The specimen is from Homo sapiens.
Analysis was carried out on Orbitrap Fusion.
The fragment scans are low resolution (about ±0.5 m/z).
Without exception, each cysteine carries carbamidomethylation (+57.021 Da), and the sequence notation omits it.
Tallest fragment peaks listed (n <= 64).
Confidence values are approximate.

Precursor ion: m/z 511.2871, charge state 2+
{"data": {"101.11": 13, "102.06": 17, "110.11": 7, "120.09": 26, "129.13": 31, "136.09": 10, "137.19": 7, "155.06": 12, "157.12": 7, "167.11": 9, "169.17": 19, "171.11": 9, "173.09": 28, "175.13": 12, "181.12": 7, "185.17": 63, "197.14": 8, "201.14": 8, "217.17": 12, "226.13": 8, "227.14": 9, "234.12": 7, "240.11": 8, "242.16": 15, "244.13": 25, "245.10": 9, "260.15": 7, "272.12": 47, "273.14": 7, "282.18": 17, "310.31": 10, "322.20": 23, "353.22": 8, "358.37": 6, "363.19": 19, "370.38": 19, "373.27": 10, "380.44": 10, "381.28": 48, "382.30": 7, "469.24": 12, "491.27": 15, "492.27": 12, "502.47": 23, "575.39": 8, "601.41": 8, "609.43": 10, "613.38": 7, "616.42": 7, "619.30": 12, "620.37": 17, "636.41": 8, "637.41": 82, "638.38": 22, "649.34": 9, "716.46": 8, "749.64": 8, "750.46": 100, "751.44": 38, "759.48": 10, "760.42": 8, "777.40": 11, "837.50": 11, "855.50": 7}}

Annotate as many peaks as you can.
155.06 → b_2-H2O
167.11 → y_1-H2O
173.09 → b_2
185.17 → y_1
244.13 → a_3
272.12 → b_3
363.19 → y_3-H2O
381.28 → y_3
382.30 → y_3 M+1
502.47 → prec-H2O^2
613.38 → a_6
620.37 → y_5-NH3
637.41 → y_5
638.38 → y_5 M+1
750.46 → y_6
751.44 → y_6 M+1
837.50 → b_8

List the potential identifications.
DGVLQQPVR[Label:13C(6)15N(4)]
Certainty: firm
Close rivals: -

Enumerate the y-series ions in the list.
y1, y3, y5 and y6.

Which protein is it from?
Elongator complex protein 2 (ELP2, Q6IA86), residues 298 to 306.

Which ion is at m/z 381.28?
m/z 381.28: y_3, the last 3 residues (PVR), charge 1+.

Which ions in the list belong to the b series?
b2, b3 and b8.